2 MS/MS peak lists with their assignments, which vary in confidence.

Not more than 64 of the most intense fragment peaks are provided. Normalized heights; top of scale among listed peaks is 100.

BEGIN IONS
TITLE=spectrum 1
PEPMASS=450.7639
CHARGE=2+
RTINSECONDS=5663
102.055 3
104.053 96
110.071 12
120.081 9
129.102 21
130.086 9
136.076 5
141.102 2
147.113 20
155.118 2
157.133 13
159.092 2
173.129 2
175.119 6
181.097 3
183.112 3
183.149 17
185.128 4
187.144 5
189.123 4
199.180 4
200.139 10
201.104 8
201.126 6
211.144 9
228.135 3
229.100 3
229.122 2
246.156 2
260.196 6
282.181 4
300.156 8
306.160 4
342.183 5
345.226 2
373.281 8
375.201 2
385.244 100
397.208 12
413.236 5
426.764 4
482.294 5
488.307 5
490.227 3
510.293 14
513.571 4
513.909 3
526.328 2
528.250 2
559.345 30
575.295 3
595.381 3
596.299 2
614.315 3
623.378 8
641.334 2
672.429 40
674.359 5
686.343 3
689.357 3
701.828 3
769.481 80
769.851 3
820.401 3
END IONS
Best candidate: MPLADLIK (weak); alternatively MPLADLLK (weak)
Leucine and isoleucine cannot be told apart here.
Neutral mass: 899.513 Da
Explained peaks for the first candidate: 147.113 = y1, 260.196 = y2, 373.281 = y3, 488.307 = y4, 559.345 = y5, 672.429 = y6, 769.481 = y7, 385.244 = y7++, 229.100 = b2, 342.183 = b3, 528.250 = b5, 641.334 = b6, 129.102 = y1-H2O, 130.086 = y1-NH3, 201.104 = a2, 157.133 = internal-LA-CO, 183.149 = internal-PL-CO, 185.128 = internal-LA, 211.144 = internal-PL, 282.181 = internal-PLA, 300.156 = internal-LAD, 397.208 = internal-PLAD, 413.236 = internal-LADL, 510.293 = internal-PLADL, 623.378 = internal-PLADLI, 104.053 = imm(M)

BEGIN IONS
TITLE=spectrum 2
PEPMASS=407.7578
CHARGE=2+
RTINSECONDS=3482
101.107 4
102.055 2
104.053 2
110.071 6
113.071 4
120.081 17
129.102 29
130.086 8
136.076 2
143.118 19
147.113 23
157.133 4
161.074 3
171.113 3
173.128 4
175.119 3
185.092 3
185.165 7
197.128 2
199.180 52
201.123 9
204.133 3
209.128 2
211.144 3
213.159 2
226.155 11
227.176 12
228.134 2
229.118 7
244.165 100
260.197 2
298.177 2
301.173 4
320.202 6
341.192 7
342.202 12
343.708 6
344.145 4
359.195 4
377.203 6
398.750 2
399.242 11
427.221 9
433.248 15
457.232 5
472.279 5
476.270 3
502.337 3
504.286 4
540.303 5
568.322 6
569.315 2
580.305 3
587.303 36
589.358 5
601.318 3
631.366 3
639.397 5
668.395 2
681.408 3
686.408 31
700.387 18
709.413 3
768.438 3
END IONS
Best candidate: KPLVTEK (weak); alternatively KPIVTEK (weak)
Leucine and isoleucine cannot be told apart here.
Neutral mass: 813.501 Da
Explained peaks for the first candidate: 147.113 = y1, 377.203 = y3, 476.270 = y4, 589.358 = y5, 686.408 = y6, 343.708 = y6++, 226.155 = b2, 668.395 = b6, 129.102 = y1-H2O, 130.086 = y1-NH3, 359.195 = y3-H2O, 209.128 = b2-NH3, 211.144 = b4-NH3++, 101.107 = a1, 398.750 = parent-H2O++, 399.242 = parent-NH3++, 540.303 = internal-PLVTE, 102.055 = imm(E)

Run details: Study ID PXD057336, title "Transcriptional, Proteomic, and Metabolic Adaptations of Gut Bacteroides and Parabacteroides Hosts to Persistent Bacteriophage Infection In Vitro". The study asks how gut Bacteroides and Parabacteroides hosts adapt to persistent phage infection (crAss-like and other phages), allowing phage and host to coexist. Four phage-host pairs were serially co-cultured with phage, or without phage as controls, for 5 days in FAB medium, with 4 biological replicates each. Cell pellets and culture supernatants were collected at mid-log phase on day 5 for proteomics. Peptides were produced with trypsin as the protease. Acquisition: HCD on Orbitrap Exploris 480.